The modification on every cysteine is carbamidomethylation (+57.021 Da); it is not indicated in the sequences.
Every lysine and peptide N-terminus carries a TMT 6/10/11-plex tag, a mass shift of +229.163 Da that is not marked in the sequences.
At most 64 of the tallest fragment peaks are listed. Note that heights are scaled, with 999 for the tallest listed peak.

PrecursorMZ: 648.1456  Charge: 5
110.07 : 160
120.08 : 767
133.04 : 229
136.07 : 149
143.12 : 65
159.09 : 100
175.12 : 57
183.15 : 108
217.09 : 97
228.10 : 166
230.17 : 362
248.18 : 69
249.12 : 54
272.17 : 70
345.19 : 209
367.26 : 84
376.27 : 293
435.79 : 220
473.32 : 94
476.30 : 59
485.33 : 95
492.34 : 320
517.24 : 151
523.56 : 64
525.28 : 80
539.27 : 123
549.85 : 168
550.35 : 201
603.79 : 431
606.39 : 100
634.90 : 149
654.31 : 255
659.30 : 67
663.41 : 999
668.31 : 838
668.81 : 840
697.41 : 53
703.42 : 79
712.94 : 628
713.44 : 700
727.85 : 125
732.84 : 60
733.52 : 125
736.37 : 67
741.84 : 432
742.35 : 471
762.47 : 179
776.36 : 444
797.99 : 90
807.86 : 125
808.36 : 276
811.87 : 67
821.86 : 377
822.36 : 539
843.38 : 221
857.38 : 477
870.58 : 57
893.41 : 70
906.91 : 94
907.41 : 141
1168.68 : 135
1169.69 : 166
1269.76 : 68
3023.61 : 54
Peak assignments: immonium H at 110.07, immonium F at 120.08, immonium C(cam) at 133.04, intact tag at 230.17, b1+ at 345.19, y2++ at 367.26, y1+ at 376.27, y3++ at 435.79, y4++ at 492.34, b3+ at 517.24, b8++ at 539.27, y5++ at 549.85, y5++ 13C at 550.35, b9++ at 603.79, y6++ at 606.39, y7++ at 634.90, b10-H2O++ at 659.30, y8++ at 663.41, b10++ at 668.31, b10++ 13C at 668.81, y9++ at 712.94, y9++ 13C at 713.44, b11-H2O++ at 732.84, y2+ at 733.52, b11++ at 741.84, b11++ 13C at 742.35, y10++ at 762.47, y11++ at 797.99, b12++ at 821.86, b12++ 13C at 822.36, b13++ at 857.38, y3+ at 870.58, b14++ at 906.91, b14++ 13C at 907.41
Call: DGDGRISFEEFCAVVGGLDIHKK (confidence 99%)
Matched intensity: 76%
Bonds covered: 17 of 22
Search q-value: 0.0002
Source protein: Calcineurin subunit B type 1 (Ppp3r1, Q63810)
Position in protein: 143-165
Order taken from the database: G2-D3, G4-F8

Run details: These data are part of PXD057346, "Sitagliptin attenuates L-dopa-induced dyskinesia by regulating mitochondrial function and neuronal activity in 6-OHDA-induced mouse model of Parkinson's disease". Organism of origin: Mus musculus. The sample: run type: fraction series; material: striatum; mixed conditions: vehicle + L-dopa and sitagliptin + L-dopa; fraction: fraction 09. Proteins were cut into peptides with trypsin. How were the spectra acquired? On Orbitrap Exploris 240, using HCD.